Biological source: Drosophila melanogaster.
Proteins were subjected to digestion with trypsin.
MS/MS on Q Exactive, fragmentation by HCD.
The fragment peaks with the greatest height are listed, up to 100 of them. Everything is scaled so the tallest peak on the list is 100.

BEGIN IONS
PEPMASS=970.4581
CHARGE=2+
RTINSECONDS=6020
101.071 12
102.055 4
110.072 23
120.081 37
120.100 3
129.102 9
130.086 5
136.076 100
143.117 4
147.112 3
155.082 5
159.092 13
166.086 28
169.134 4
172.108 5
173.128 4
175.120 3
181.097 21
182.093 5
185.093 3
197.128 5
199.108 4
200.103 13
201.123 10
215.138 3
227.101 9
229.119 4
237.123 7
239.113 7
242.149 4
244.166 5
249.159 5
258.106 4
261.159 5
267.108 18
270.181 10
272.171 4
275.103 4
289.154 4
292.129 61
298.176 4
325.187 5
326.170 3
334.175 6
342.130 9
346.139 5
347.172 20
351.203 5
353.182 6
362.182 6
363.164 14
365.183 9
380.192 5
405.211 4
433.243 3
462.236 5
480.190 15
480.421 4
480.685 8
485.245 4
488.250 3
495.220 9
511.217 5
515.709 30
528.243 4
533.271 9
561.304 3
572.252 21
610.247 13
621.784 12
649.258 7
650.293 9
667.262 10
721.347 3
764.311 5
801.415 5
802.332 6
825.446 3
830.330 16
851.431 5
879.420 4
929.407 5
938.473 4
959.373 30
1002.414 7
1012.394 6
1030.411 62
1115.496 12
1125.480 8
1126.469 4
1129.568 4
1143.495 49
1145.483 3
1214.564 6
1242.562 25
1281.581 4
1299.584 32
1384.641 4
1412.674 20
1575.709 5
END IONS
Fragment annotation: 166.086 y1, 237.123 y2, 365.183 y3, 528.243 y4, 267.108 b2, 380.192 b3, 495.220 b4, 610.247 b5, 667.262 b6, 830.330 b7, 959.373 b8, 480.190 b8 2+, 1030.411 b9, 515.709 b9 2+, 1143.495 b10, 572.252 b10 2+, 1242.562 b11, 621.784 b11 2+, 1299.584 b12, 650.293 b12 2+, 1412.674 b13, 347.172 y3-H2O, 511.217 y4-NH3, 362.182 b3-H2O, 649.258 b6-H2O, 1012.394 b9-H2O, 1125.480 b10-H2O, 1281.581 b12-H2O, 239.113 a2, 802.332 a7, 1002.414 a9, 1115.496 a10, 1214.564 a11, 172.108 internal-QA-CO, 200.103 internal-QA, 201.123 internal-LD-CO, 229.119 internal-LD, 270.181 internal-LVG, 292.129 internal-YQ, 334.175 internal-GLY, 363.164 internal-YQA, 405.211 internal-LYQ, 433.243 internal-VGLY, 462.236 internal-GLYQ, 101.071 immonium Q, 102.055 immonium E, 110.072 immonium H, 120.081 immonium F, 136.076 immonium Y
Suggested sequence: HELDDGYEALVGLYQAF - almost certain, 99%
Calculated mass: 1938.9000 Da
Precursor mass error: +0.9 ppm
Explained intensity: 76%
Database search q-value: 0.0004
Neutral mass: 1938.902 Da